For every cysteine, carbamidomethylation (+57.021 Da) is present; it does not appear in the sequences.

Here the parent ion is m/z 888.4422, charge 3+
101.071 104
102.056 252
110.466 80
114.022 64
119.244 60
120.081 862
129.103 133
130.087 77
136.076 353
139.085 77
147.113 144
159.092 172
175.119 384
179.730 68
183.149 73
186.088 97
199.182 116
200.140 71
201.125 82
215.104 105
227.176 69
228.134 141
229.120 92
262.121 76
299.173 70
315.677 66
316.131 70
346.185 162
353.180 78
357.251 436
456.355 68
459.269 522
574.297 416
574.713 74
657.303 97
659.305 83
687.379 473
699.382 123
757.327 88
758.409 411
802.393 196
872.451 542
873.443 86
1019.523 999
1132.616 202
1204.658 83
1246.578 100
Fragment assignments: {"1019.523": "y9", "120.081": "F immonium", "872.451": "y8", "459.269": "y4", "687.379": "y6", "574.297": "y5", "758.409": "y7", "175.119": "y1", "102.056": "E immonium", "1132.616": "y10", "802.393": "b8", "346.185": "y3", "129.103": "a2", "215.104": "VD internal", "101.071": "Q immonium", "1246.578": "b12", "186.088": "NA internal", "229.120": "VE internal", "201.125": "LS internal", "139.085": "b2-H2O", "262.121": "FN internal", "299.173": "NAL internal"}
Sequences that fit: {"VGSTQDTLSVEEVDALFNALDLGNR": 0.90}
PTMs: none
Molecular formula: C113H183N31O43
Precursor error: -1.4 ppm
Backbone bonds with an ion: 11 of 24
From protein: I/6 autoantigen (Tb07.28B13.620, Q57WG0)
Location: 102-126
Measured neutral mass: 2662.305 Da
Residues the ladder does not order: V1-L8, S9-E12, V13-A15, G23-N24

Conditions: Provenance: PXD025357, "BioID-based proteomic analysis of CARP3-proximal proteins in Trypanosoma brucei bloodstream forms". Species of origin: Trypanosoma brucei. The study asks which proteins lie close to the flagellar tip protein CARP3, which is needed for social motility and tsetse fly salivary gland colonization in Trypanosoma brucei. Proteolysis: trypsin. The experiment used Q Exactive as its mass spectrometer. Fragment m/z values are singly charged equivalents where a charge could be assigned, and as recorded otherwise.